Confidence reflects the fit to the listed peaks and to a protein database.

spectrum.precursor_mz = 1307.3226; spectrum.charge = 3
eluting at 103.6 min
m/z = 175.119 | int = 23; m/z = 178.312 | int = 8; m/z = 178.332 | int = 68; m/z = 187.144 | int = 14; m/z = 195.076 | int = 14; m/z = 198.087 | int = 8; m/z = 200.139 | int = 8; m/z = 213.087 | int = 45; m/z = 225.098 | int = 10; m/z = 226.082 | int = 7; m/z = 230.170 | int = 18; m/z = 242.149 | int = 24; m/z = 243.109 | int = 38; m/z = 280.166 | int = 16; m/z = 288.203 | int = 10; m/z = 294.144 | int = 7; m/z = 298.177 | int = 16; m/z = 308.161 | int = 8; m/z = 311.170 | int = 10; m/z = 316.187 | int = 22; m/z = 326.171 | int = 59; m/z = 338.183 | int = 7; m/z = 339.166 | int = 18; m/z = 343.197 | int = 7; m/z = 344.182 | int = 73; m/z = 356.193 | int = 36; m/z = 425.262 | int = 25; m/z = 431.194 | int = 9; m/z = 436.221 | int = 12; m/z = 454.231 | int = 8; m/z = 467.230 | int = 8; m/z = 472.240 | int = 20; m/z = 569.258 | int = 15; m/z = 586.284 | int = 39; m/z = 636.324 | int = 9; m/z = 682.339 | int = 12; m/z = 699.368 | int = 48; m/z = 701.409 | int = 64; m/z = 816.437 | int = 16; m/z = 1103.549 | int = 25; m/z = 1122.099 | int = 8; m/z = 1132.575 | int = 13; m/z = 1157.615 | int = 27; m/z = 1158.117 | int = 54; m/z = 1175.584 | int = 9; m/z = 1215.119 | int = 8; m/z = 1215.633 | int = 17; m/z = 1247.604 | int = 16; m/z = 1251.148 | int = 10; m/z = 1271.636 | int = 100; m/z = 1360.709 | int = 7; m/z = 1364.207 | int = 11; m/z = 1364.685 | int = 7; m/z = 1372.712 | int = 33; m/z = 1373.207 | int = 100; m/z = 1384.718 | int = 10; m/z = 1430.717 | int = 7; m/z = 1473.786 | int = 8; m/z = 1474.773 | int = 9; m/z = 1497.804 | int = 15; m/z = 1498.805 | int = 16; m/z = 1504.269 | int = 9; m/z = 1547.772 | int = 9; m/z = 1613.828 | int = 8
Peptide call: (+42.01)-STIQNLQSFDPFADATK(+229.16)GDDLLPAGTEDYIHIR - very strong
Modified residues: acetylation on the N-terminus and a TMT 6/10/11-plex tag on K17; Calculated mass: 3918.9479 Da; Precursor error: -0.5 ppm; Matched intensity: 74%; Cleavages seen: 17 of 32; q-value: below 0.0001
Peak identities: 1373.207 y23 2+ iso1 | 1271.636 y11 | 344.182 b3 | 701.409 y5 | 326.171 b3-H2O | 1158.117 y19 2+ iso1 | 699.368 b6 | 213.087 b2-H2O | 586.284 b5 | 243.109 int. QN | 356.193 int. IQN | 1372.712 y23 2+ | 1157.615 y19 2+ | 1103.549 y9 | 425.262 y3 | 242.149 int. IQ | 175.119 y1 | 316.187 a3 | 472.240 b4 | 230.170 intact tag | 1498.805 y13 iso1 | 816.437 y6 | 569.258 b5-NH3 | 1497.804 y13 | 682.339 b6-NH3 | 1364.207 y23-NH3 2+ | 288.203 y2 | 1384.718 y12 | 431.194 int. DPFA | 636.324 y11 2+ | 1215.119 y20 2+ | 1122.099 y18 2+ | 454.231 b4-H2O | 343.197 int. TIQ | 1364.685 b23-H2O 2+

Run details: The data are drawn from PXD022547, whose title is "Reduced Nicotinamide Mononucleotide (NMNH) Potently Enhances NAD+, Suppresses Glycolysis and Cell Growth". Origin (species): Homo sapiens. Experimental condition: material: cultured cells. Proteins were digested with trypsin. MS2 spectra: HCD, acquired on Orbitrap Fusion Lumos.